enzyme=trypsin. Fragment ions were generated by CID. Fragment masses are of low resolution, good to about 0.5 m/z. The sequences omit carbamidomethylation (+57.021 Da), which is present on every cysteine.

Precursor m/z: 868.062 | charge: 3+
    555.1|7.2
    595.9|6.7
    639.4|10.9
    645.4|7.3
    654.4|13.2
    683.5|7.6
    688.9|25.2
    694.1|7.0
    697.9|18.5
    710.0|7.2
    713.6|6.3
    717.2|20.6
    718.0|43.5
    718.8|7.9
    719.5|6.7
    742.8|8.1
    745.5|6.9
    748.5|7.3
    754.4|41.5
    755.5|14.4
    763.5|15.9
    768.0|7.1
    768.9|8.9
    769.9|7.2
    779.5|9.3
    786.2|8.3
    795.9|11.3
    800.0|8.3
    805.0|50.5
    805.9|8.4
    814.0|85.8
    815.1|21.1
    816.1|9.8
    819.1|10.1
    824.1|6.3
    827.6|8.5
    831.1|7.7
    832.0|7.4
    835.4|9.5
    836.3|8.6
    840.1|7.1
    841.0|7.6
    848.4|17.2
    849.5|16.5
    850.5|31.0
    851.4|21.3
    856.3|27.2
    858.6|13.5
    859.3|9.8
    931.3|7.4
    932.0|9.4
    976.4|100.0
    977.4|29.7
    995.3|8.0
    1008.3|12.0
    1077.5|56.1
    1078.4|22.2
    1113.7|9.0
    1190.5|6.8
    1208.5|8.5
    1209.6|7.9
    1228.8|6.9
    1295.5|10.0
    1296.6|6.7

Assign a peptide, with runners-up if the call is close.
TIQHETVVGEAAASMTPMDNAADDK, 0.99

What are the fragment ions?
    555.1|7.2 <unassigned>
    595.9|6.7 <unassigned>
    639.4|10.9 <y12-H2O(2+)>
    645.4|7.3 <b13-H2O(2+)>
    654.4|13.2 <b13(2+)>
    683.5|7.6 <unassigned>
    688.9|25.2 <b14-H2O(2+)>
    694.1|7.0 <unassigned>
    697.9|18.5 <b14(2+)>
    710.0|7.2 <unassigned>
    713.6|6.3 <unassigned>
    717.2|20.6 <unassigned>
    718.0|43.5 <unassigned>
    718.8|7.9 <unassigned>
    719.5|6.7 <y14(2+)>
    742.8|8.1 <unassigned>
    745.5|6.9 <unassigned>
    748.5|7.3 <unassigned>
    754.4|41.5 <unassigned>
    755.5|14.4 <unassigned>
    763.5|15.9 <b15(2+)>
    768.0|7.1 <unassigned>
    768.9|8.9 <unassigned>
    769.9|7.2 <unassigned>
    779.5|9.3 <unassigned>
    786.2|8.3 <unassigned>
    795.9|11.3 <unassigned>
    800.0|8.3 <unassigned>
    805.0|50.5 <b16-H2O(2+)>
    805.9|8.4 <unassigned>
    814.0|85.8 <b16(2+)>
    815.1|21.1 <unassigned>
    816.1|9.8 <unassigned>
    819.1|10.1 <unassigned>
    824.1|6.3 <unassigned>
    827.6|8.5 <unassigned>
    831.1|7.7 <unassigned>
    832.0|7.4 <unassigned>
    835.4|9.5 <unassigned>
    836.3|8.6 <unassigned>
    840.1|7.1 <unassigned>
    841.0|7.6 <unassigned>
    848.4|17.2 <unassigned>
    849.5|16.5 <unassigned>
    850.5|31.0 <unassigned>
    851.4|21.3 <unassigned>
    856.3|27.2 <unassigned>
    858.6|13.5 <unassigned>
    859.3|9.8 <unassigned>
    931.3|7.4 <unassigned>
    932.0|9.4 <unassigned>
    976.4|100.0 <y9>
    977.4|29.7 <y9 M+1>
    995.3|8.0 <unassigned>
    1008.3|12.0 <unassigned>
    1077.5|56.1 <y10>
    1078.4|22.2 <y10 M+1>
    1113.7|9.0 <b22(2+)>
    1190.5|6.8 <y11-H2O>
    1208.5|8.5 <y11>
    1209.6|7.9 <y11 M+1>
    1228.8|6.9 <b24(2+)>
    1295.5|10.0 <y12>
    1296.6|6.7 <y12 M+1>

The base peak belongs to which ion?
m/z 976.4 is due to y9, that is, the last 9 residues (PMDNAADDK), charge 1+.

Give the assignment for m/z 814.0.
m/z 814.0 is labelled b16(2+), which refers to the first 16 residues (TIQHETVVGEAAASMT), charge 2+.

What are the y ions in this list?
y9, y10, y11, y12 and y14.

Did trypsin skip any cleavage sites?
No, none.